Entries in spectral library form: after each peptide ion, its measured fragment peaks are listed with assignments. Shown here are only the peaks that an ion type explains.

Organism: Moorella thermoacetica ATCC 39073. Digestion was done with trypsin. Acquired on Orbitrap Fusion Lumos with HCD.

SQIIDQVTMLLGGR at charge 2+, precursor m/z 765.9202
175.119,50 = y1
188.103,28 = a2
198.088,22 = b2-H2O
199.071,56 = b2-NH3
199.181,67 = internal II-CO
201.123,15 = internal VT
216.098,999 = b2
227.176,34 = internal II
228.134,16 = internal QV
229.117,16 = internal ID
232.140,30 = y2
242.151,15 = internal QI
244.093,31 = internal DQ
272.135,16 = y3-NH3
289.162,161 = y3
311.171,20 = b3-H2O
312.156,40 = b3-NH3
329.182,416 = b3
342.205,31 = internal IID
343.163,21 = internal DQV
346.179,15 = internal TML
357.176,38 = internal IDQ
385.220,21 = y4-NH3
402.247,115 = y4
442.268,41 = b4
444.210,22 = internal DQVT
470.263,18 = internal QIID
515.331,102 = y5
539.289,20 = b5-H2O
646.372,120 = y6
685.351,16 = b6
747.420,447 = y7
784.416,22 = b7
846.488,271 = y8
956.543,21 = y9-H2O
957.520,84 = y9-NH3
974.546,342 = y9
998.503,14 = b9-H2O
1071.569,24 = y10-H2O
1072.550,39 = y10-NH3
1089.574,839 = y10
1184.653,21 = y11-H2O
1185.630,16 = y11-NH3
1202.657,690 = y11
1315.742,303 = y12
Certainty: very high

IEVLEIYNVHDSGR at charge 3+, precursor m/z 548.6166
136.076,252 = Y immonium
175.119,366 = y1
215.139,999 = a2
243.134,980 = b2
319.172,203 = y3
474.222,265 = y8 2+
571.258,409 = y5
586.279,198 = y10-H2O 2+
651.828,289 = y11 2+
947.434,642 = y8
1060.515,248 = y9
1189.566,244 = y10
Certainty: very high

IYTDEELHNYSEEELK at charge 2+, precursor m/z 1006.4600
110.072,134 = H immonium
129.103,375 = y1-H2O
130.087,215 = y1-NH3
136.076,593 = Y immonium
147.113,405 = y1
217.084,159 = internal TD
237.125,95 = internal YT-CO
242.189,107 = y2-H2O
245.077,107 = internal DE
249.160,941 = a2
252.111,106 = internal HN
259.095,168 = internal EE
260.197,477 = y2
265.120,114 = internal YT
277.156,524 = b2
346.128,236 = internal TDE
371.233,208 = y3-H2O
374.123,137 = internal DEE
378.205,129 = b3
389.242,151 = y3
509.189,134 = internal YTDE
518.285,187 = y4
574.770,176 = y9 2+
647.331,109 = y5
733.311,146 = b6-H2O
734.358,414 = y6
751.323,254 = b6
817.871,106 = y13 2+
868.394,377 = y14 2+
897.429,347 = y7
940.928,99 = y15-H2O 2+
949.921,213 = y15 2+
997.453,131 = p-H2O 2+
1001.468,214 = b8
1011.461,674 = y8
1115.506,313 = b9
1130.506,119 = y9-H2O
1148.524,999 = y9
1260.540,100 = b10-H2O
1261.609,513 = y10
1278.574,189 = b10
1372.646,98 = y11-H2O
1390.667,210 = y11
1519.710,102 = y12
1623.695,162 = b13
1634.734,191 = y13
1735.756,358 = y14
1752.734,223 = b14
Certainty: very high

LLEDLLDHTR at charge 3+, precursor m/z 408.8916
110.072,230 = H immonium
175.119,512 = y1
199.180,860 = a2
201.123,211 = internal DL-CO
207.116,84 = y3 2+
215.139,311 = internal LE-CO
217.082,75 = internal ED-CO
227.066,196 = internal ED-H2O
227.176,148 = b2
229.118,106 = internal DL
243.134,170 = internal LE
245.077,412 = internal ED
264.630,81 = y4 2+
276.167,234 = y2
321.173,225 = y5 2+
340.149,105 = internal LED-H2O
358.161,387 = internal LED
377.714,234 = y6 2+
395.214,72 = y3-H2O
413.226,948 = y3
435.229,199 = y7 2+
490.743,372 = y8-H2O 2+
499.748,134 = y8 2+
510.244,80 = y4-H2O
511.228,95 = y4-NH3
528.252,999 = y4
623.329,67 = y5-H2O
641.337,895 = y5
754.419,366 = y6
869.449,591 = y7
998.490,216 = y8
Certainty: very high

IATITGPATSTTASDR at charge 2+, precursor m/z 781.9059
157.133,97 = a2
173.092,53 = internal AT
175.119,220 = y1
185.129,197 = b2
187.144,246 = internal TI-CO
197.128,78 = internal TI-H2O
215.139,161 = internal TI
268.165,508 = b3-H2O
286.176,281 = b3
298.176,60 = internal TIT-H2O
316.186,55 = internal TIT
369.213,152 = internal ITGP
381.252,86 = b4-H2O
503.746,105 = y10 2+
523.247,149 = y11-H2O 2+
650.312,95 = y6
737.350,111 = y7
838.395,191 = y8
909.421,63 = y9
1006.481,807 = y10
1045.504,78 = y11-H2O
1063.504,960 = y11
1146.547,73 = y12-H2O
1164.549,999 = y12
1277.624,97 = y13
Certainty: very high